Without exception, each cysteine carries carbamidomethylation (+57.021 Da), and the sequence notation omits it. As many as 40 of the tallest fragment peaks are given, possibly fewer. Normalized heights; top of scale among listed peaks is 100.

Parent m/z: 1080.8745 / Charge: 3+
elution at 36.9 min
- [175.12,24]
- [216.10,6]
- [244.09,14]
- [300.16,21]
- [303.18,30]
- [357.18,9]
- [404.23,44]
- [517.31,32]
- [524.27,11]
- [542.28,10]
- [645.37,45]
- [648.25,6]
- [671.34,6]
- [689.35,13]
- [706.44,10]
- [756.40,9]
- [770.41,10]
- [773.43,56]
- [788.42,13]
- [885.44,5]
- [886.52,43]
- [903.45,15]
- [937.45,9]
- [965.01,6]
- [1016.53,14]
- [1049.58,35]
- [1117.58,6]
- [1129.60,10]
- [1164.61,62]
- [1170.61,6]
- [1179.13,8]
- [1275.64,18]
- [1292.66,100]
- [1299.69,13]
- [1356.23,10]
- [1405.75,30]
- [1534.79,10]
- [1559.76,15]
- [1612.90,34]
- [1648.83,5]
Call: EGLLEFVDITATSDTNEIQDYLQQLTGAR
Conf.: 0.99
Monoisotopic mass: 3239.5834 Da
Intensity explained: 85%
Backbone bonds with an ion: 20 of 28
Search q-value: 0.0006
Measured neutral mass: 3239.602 Da
Identified fragments: y1 = 175.12, TN internal = 216.10, NE internal = 244.09, b3 = 300.16, y3 = 303.18, NEI internal = 357.18, y4 = 404.23, y5 = 517.31, b5-H2O = 524.27, b5 = 542.28, y6 = 645.37, b6-H2O = 671.34, b6 = 689.35, y7-NH3 = 756.40, b7-H2O = 770.41, y7 = 773.43, b7 = 788.42, b8-H2O = 885.44, y8 = 886.52, b8 = 903.45, b9 = 1016.53, y9 = 1049.58, b10 = 1117.58, y10 = 1164.61, b11-H2O = 1170.61, y11-NH3 = 1275.64, y11 = 1292.66, y12 = 1405.75, y13 = 1534.79, y14 = 1648.83

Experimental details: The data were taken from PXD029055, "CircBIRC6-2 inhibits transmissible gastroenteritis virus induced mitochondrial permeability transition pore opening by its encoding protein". Sampled organism(s): Sus scrofa domesticus. Sample details: strain: IPEC-J2; material: cells; genotype: overexpression of Flag-BIRC6-236aa; treatment: TGEV infection; dose: 1 MOI; time: 12 h after infection; extract: IgG control immunoprecipitate. Digest: trypsin. The spectra come from Orbitrap Fusion Lumos, and fragmentation was by HCD.